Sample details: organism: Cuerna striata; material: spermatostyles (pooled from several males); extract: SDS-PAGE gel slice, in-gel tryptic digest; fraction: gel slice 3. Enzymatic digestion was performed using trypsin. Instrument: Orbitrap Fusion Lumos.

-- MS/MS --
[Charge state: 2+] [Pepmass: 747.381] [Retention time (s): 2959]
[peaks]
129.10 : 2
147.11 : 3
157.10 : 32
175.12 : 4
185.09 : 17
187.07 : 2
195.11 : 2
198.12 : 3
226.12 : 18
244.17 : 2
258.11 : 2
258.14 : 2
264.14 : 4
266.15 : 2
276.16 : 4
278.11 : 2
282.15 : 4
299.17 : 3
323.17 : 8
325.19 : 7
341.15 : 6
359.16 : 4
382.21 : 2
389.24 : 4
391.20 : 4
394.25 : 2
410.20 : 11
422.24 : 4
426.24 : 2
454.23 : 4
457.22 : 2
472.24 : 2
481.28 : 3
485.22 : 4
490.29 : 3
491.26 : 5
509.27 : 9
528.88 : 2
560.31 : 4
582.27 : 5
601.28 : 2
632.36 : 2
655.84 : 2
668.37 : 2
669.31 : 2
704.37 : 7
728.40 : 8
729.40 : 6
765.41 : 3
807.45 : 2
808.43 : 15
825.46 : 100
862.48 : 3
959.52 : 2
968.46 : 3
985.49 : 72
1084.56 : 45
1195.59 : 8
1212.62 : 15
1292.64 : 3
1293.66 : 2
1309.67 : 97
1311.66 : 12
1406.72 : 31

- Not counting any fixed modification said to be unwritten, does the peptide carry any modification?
  Reportable modification: yes; carbamidomethylation on C6.

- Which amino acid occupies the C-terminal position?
  Arginine [R].

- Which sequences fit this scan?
  SPPQVC(cam)PPASQVAR
Chance of being right: 0.99

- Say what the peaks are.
  a2 (157.10), y1 (175.12), b2 (185.09), internal PP (195.11), internal PQ-CO (198.12), internal PQ (226.12), b3-H2O (264.14), internal PPA (266.15), b3 (282.15), internal QVA (299.17), internal PPQ (323.17), internal PQV (325.19), a4 (382.21), b4 (410.20), internal PPQV (422.24), a5 (481.28), internal PQVC(cam) (485.22), b5-H2O (491.26), b5 (509.27), y5 (560.31), internal PPQVC(cam) (582.27), y7 (728.40), y8-H2O (807.45), y8-NH3 (808.43), y8 (825.46), y9-NH3 (968.46), y9 (985.49), y10 (1084.56), y11-NH3 (1195.59), y11 (1212.62), y12-NH3 (1292.64), y12 (1309.67), y13 (1406.72)

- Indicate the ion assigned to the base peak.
  m/z 825.46 is y8: the last 8 residues (PPASQVAR), charge 1+.